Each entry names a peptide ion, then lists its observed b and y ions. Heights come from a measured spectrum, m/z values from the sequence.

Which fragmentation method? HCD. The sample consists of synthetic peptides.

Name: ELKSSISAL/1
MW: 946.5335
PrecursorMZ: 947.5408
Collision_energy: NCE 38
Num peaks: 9
132.102 9 y1
203.139 7 y2
243.134 27 b2
290.171 14 y3
371.229 37 b3
458.261 100 b4
545.293 41 b5
658.377 12 b6
705.414 13 y7

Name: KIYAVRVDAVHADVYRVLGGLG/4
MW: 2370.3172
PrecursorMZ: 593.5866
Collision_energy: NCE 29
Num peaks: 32
189.123 12 y2
242.186 4 b2
303.166 2 y4
418.244 15 b11^3
441.923 5 b12^3
473.279 2 b8^2
480.265 15 b13^3
508.798 4 b9^2
513.288 5 b14^3
558.332 11 b10^2
619.676 6 b16^3
626.862 11 b11^2
628.841 5 y12^2
652.699 5 b17^3
656.366 5 y19^3
662.380 4 b12^2
690.393 13 b18^3
709.401 11 b19^3
710.720 39 y20^3
719.894 4 b13^2
728.408 100 b20^3
748.415 39 y21^3
766.102 7 b21^3
769.428 2 b14^2
771.407 1 y15^2
834.483 8 y8
933.552 5 y9
945.552 1 b8
1048.579 8 y10
1092.108 4 b20^2
1115.657 1 b10
1119.616 6 y11

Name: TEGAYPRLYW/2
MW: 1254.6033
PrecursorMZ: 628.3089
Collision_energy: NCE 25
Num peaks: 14
205.097 38 y1
231.098 38 b2
288.119 15 b3
359.156 17 b4
368.160 7 y2
449.235 4 y6^2
522.219 7 b5
734.398 66 y5
888.457 7 b8
897.462 34 y6
968.499 11 y7
1025.520 100 y8
1051.521 20 b9
1154.563 3 y9

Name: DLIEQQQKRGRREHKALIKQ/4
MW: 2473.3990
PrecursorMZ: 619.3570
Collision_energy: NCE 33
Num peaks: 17
147.076 100 y1
229.118 28 b2
275.171 14 y2
342.202 4 b3
546.633 1 b13^3
583.355 9 y14^3
592.319 3 b14^3
626.042 3 y15^3
635.017 4 b15^3
668.728 9 y16^3
696.391 17 b17^3
711.742 26 y17^3
734.086 35 b18^3
749.437 35 y18^3
754.924 3 b12^2
776.784 94 b19^3
1100.625 1 b18^2

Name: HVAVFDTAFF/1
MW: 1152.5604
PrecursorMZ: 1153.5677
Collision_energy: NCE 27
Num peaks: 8
237.135 33 b2
308.172 30 b3
407.240 57 b4
554.309 31 b5
669.336 56 b6
770.383 38 b7
841.420 100 b8
988.489 88 b9

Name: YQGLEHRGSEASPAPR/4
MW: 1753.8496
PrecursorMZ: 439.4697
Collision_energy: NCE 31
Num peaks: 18
175.119 14 y1
220.634 34 y4^2
264.150 1 y5^2
272.172 35 y2
292.129 15 b2
343.209 24 y3
349.151 7 b3
386.516 3 b10^3
440.262 100 y4
462.235 1 b4
514.749 3 b9^2
527.294 8 y5
579.270 25 b10^2
582.797 4 y11^2
614.789 22 b11^2
647.318 4 y12^2
658.305 7 b12^2
728.336 2 b6

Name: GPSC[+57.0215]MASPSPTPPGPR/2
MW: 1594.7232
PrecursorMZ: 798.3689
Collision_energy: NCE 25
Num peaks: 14
402.144 3 b4
523.299 32 y5
533.185 10 b5
604.222 20 b6
677.816 4 y13^2
691.254 33 b7
721.399 10 y7
808.431 4 y8
875.339 4 b9
905.484 100 y9
992.516 57 y10
1063.553 31 y11
1073.439 20 b11
1194.594 11 y12

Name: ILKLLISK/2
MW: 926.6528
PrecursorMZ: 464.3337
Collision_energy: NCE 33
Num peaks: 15
147.113 20 y1
227.175 31 b2
234.145 40 y2
347.229 21 y3
351.250 24 y6^2
355.270 12 b3
407.792 28 y7^2
460.313 23 y4
468.354 36 b4
573.397 53 y5
581.438 15 b5
694.523 4 b6
701.492 100 y6
781.555 2 b7
814.576 41 y7

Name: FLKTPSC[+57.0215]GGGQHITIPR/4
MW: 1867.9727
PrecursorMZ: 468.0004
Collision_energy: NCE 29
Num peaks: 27
175.119 18 y1
246.154 5 y6^3
261.160 18 b2
272.172 37 y2
294.181 7 b5^2
337.697 4 b6^2
368.727 19 y6^2
385.256 9 y3
399.205 10 y11^3
417.713 4 b7^2
460.566 23 y13^3
461.899 17 b13^3
486.303 77 y4
489.778 33 y9^2
490.302 19 b4
494.249 15 y14^3
518.288 100 y10^2
536.947 79 y15^3
574.642 27 y16^3
598.304 56 y11^2
599.388 27 y5
641.820 24 y12^2
674.387 6 b6
690.346 99 y13^2
736.446 18 y6
740.870 48 y14^2
1035.569 5 y10

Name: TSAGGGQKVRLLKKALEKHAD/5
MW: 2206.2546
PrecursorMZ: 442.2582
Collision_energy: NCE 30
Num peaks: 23
134.045 15 y1
189.087 12 b2
205.082 11 y2
342.141 19 y3
356.685 4 y6^2
392.203 4 y7^2
456.251 5 y8^2
470.236 6 y4
507.647 4 y13^3
520.298 3 y9^2
550.346 5 y14^3
593.032 4 y15^3
599.278 8 y5
612.039 15 y16^3
631.046 23 y17^3
650.053 100 y18^3
673.732 10 y19^3
712.362 6 y6
783.400 10 y7
804.999 3 b16^2
825.015 1 y14^2
911.495 4 y8
1039.589 1 y9

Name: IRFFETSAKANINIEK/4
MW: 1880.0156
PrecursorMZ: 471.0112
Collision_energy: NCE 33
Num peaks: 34
147.113 63 y1
209.134 1 b3^2
270.192 47 b2
276.155 45 y2
282.668 1 b4^2
308.687 2 y5^2
347.190 10 b5^2
389.239 23 y3
397.713 4 b6^2
401.227 2 y7^2
417.261 50 b3
465.274 31 y8^2
500.793 27 y9^2
503.282 42 y4
544.309 57 y10^2
564.329 100 b4
576.314 7 b10^2
589.984 4 y15^3
594.833 51 y11^2
616.366 10 y5
633.336 18 b11^2
659.354 6 y12^2
689.878 2 b12^2
693.372 56 b5
730.409 19 y6
794.420 5 b6
801.446 46 y7
803.441 3 b14^2
881.452 3 b7
929.541 10 y8
952.489 10 b8
1000.579 5 y9
1080.584 2 b9
1087.611 2 y10

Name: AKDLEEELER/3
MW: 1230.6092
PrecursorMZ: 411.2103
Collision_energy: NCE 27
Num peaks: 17
175.119 42 y1
200.139 10 b2
209.126 9 y3^2
279.150 6 b5^2
304.162 65 y2
315.166 14 b3
343.671 3 b6^2
408.193 1 b7^2
417.246 100 y3
428.250 19 b4
546.288 63 y4
557.293 20 b5
580.793 6 y9^2
675.331 37 y5
686.336 14 b6
804.373 2 y6
815.378 9 b7

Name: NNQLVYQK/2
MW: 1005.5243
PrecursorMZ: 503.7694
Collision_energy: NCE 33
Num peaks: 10
147.113 80 y1
229.093 29 b2
269.155 9 y4^2
275.171 28 y2
357.152 26 b3
438.235 100 y3
470.236 10 b4
537.303 65 y4
650.387 52 y5
778.446 23 y6

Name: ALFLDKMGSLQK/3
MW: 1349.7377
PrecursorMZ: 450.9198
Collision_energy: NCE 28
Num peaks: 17
147.113 13 y1
185.128 22 b2
275.171 4 y2
332.197 2 b3
388.255 2 y3
396.226 10 y7^2
453.739 23 y8^2
475.287 3 y4
510.281 37 y9^2
532.309 18 y5
560.308 3 b5
583.816 100 y10^2
640.358 7 y11^2
663.349 22 y6
791.444 12 y7
906.471 32 y8
1019.555 5 y9